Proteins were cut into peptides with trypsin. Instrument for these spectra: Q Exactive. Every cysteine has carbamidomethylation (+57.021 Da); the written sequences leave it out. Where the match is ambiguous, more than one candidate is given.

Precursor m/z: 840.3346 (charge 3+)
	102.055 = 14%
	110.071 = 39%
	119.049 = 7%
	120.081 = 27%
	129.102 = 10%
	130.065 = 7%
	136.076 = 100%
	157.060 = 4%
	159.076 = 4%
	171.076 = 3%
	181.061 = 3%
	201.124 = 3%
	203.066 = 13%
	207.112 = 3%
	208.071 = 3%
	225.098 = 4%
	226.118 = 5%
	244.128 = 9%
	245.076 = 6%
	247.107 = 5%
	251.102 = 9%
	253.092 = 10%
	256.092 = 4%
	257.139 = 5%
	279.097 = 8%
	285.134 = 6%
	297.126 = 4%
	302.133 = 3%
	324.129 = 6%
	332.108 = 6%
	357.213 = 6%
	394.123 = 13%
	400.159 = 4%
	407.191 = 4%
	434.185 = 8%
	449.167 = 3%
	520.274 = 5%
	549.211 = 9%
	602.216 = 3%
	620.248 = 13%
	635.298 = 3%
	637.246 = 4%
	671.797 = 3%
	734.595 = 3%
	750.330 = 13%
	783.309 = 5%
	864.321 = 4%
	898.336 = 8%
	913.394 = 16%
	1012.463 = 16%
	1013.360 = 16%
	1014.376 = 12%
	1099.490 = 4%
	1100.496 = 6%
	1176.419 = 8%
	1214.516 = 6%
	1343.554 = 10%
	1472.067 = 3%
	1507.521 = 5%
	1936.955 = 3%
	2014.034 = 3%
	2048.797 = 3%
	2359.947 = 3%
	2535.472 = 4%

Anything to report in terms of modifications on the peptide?
No, there is none to report.

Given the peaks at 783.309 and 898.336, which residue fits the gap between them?
Measured gap 115.027 versus residue mass 115.027: a match to aspartate (D).

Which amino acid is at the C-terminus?
Methionine, M.

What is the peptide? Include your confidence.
{"KDLYDDYVSDEYDDYADHFM": "99%"}

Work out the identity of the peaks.
102.055: Imm-E
110.071: Imm-H
120.081: Imm-F
136.076: Imm-Y
203.066: int SD
225.098: int DH-CO
226.118: b2-H2O+
244.128: b2+
245.076: int DE
251.102: int YD-CO
253.092: int DH
257.139: int HF-CO
279.097: int YD
285.134: int HF
297.126: y2+
302.133: int VSD
324.129: int ADH
332.108: int SDE
357.213: b3+
394.123: int YDD
400.159: int DHF
434.185: y3+
520.274: b4+
549.211: y4+
620.248: y5+
635.298: b5+
750.330: b6+
783.309: y6+
898.336: y7+
913.394: b7+
1012.463: b8+
1013.360: y8+
1099.490: b9+
1100.496: b9+ iso1
1176.419: y9+
1214.516: b10+
1343.554: b11+
1507.521: y12+

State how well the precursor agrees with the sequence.
m/z calculated: 840.3338. Resulting error: +1.0 ppm.

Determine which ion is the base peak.
Assignment for m/z 136.076: Imm-Y, i.e. the immonium ion of tyrosine.